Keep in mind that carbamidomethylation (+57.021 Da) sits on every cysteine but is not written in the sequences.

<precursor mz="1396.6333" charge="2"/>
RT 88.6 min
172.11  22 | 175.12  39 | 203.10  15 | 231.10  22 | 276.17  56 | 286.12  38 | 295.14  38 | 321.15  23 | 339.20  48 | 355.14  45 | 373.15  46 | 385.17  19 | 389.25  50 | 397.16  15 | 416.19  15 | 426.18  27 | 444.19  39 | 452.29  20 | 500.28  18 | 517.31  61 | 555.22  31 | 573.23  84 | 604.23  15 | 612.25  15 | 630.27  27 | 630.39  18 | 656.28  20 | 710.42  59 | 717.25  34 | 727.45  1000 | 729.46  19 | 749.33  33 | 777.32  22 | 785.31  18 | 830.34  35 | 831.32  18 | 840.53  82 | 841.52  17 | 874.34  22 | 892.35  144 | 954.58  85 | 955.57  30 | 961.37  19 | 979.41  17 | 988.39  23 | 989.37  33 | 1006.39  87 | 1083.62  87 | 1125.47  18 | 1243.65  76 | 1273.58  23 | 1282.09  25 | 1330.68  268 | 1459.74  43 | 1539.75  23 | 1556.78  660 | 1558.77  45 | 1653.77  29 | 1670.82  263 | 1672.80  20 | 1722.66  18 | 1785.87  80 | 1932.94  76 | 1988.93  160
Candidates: no reliable match
Measured neutral mass: 2791.252 Da

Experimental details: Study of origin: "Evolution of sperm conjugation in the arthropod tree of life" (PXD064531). Experimental condition: organism: Cuerna striata; material: spermatostyles (pooled from several males); extract: SDS-PAGE gel slice, in-gel tryptic digest; fraction: gel slice 3. The digestion used trypsin. MS instrument: Orbitrap Fusion Lumos.